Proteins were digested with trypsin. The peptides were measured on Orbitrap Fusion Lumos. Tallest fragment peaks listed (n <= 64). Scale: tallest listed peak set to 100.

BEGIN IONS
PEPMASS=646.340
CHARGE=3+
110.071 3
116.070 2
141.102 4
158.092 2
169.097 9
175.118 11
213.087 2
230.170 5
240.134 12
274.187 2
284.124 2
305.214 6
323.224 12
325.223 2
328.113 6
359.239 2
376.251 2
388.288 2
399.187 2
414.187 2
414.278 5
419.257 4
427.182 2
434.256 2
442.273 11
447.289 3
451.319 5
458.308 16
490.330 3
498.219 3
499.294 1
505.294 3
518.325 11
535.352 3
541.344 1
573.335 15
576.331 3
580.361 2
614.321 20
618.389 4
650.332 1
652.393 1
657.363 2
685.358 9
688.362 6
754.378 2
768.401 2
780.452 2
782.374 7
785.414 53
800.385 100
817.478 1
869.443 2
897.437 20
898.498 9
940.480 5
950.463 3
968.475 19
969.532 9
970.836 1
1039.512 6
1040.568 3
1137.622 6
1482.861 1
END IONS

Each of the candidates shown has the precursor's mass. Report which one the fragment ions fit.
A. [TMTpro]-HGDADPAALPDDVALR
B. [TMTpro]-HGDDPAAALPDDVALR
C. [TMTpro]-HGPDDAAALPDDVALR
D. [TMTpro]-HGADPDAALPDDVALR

Pick A, [TMTpro]-HGDADPAALPDDVALR.

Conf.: very strong
Peak assignments: 175.118 = y1+, 359.239 = y3+, 458.308 = y4+, 573.335 = y5+, 688.362 = y6+, 785.414 = y7+, 898.498 = y8+, 969.532 = y9+, 1040.568 = y10+, 1137.622 = y11+, 442.273 = b1+, 499.294 = b2+, 614.321 = b3+, 685.358 = b4+, 800.385 = b5+, 897.437 = b6+, 968.475 = b7+, 1039.512 = b8+, 158.092 = y1-NH3+, 782.374 = b5-H2O+, 950.463 = b7-H2O+, 414.278 = a1+, 657.363 = a4+, 869.443 = a6+, 940.480 = a7+, 141.102 = internal PA-CO, 169.097 = internal PA, 213.087 = internal DP, 240.134 = internal PAA, 284.124 = internal ADP, 328.113 = internal PDD, 427.182 = internal PDDV, 498.219 = internal PDDVA, 110.071 = imm H, 305.214 = whole tag